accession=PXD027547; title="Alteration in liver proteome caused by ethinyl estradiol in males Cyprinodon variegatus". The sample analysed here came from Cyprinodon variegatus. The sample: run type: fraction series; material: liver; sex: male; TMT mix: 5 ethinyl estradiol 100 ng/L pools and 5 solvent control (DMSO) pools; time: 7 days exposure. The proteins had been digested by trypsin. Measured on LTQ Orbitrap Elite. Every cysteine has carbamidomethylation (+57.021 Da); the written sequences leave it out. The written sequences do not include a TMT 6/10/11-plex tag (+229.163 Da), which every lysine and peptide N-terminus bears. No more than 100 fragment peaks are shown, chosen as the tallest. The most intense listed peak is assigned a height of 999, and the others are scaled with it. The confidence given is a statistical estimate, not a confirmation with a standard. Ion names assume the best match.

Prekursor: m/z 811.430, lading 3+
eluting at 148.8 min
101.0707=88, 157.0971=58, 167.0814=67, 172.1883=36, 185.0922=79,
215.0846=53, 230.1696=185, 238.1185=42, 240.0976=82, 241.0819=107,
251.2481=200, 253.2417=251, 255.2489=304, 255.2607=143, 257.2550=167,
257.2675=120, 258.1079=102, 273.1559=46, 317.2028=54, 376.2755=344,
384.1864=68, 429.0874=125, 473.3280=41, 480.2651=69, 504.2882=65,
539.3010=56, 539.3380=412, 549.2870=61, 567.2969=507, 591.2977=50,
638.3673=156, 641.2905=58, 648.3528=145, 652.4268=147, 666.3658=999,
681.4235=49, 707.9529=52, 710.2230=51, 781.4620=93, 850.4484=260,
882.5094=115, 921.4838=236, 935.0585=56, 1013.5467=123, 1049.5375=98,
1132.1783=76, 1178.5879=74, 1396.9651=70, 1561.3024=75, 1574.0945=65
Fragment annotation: 101.0707: imm(Q) | 157.0971: int PS-CO | 167.0814: int PS-H2O | 185.0922: int PS | 230.1696: intact tag | 240.0976: int QE-H2O | 258.1079: int QE | 317.2028: b_1+ | 376.2755: y_1+ | 384.1864: int PSAQ | 480.2651: b_2+ | 539.3010: a_3+ | 539.3380: y_2+ | 549.2870: b_3-H2O+ | 567.2969: b_3+ | 638.3673: a_4+ | 641.2905: int PSAQEQ | 648.3528: b_4-H2O+ | 652.4268: y_3+ | 666.3658: b_4+ | 781.4620: y_4+ | 850.4484: b_6+ | 882.5094: y_5+ | 921.4838: b_7+ | 1013.5467: y_6+ | 1049.5375: b_8+ | 1178.5879: b_9+
Proposed peptide: SYSVPSAQEQIMTELYK, probability 0.99
Mods: only the fixed ones
Molecular formula: C103[13C]8H176N22[15N]2O34S
Calculated mass: 2431.2711 Da
Matched intensity: 68%
Bonds covered: 14 of 16
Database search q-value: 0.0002
Protein match: Cathepsin B (A0A3Q2EKC1)
Protein positions: 234-250
Taxon: Cyprinodon variegatus
Precursor neutral mass: 2431.268 Da
Stretches of unproven order: P5-S6, Q10-I11